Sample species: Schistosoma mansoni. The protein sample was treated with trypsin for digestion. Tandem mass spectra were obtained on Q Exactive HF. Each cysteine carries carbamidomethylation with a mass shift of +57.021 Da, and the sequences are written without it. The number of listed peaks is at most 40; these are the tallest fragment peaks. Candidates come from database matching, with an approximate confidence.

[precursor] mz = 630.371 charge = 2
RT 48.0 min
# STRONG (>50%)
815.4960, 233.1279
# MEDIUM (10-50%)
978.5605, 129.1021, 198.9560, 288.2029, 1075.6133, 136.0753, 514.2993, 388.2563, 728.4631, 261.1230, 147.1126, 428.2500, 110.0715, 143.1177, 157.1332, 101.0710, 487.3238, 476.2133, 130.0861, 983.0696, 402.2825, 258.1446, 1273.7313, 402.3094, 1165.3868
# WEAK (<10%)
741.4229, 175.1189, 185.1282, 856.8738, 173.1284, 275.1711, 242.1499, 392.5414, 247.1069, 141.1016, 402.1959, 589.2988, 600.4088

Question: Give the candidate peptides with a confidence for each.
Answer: IAPYSGAIVLQK (confidence 99%)

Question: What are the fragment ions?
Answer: 815.4960: y8, 233.1279: int. PY-CO, 978.5605: y9, 129.1021: y1-H2O, 1075.6133: y10, 136.0753: immonium Y, 388.2563: y3, 728.4631: y7, 261.1230: int. PY, 147.1126: y1, 157.1332: a2, 101.0710: immonium Q, 487.3238: y4, 476.2133: int. PYSGA, 130.0861: y1-NH3, 258.1446: y2-NH3, 185.1282: b2, 275.1711: y2, 242.1499: int. LQ, 589.2988: b6, 600.4088: y5

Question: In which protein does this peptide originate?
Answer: proline--tRNA ligase (A0A3Q0KDH6), residues 333 to 344.

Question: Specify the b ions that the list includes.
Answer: b2 and b6.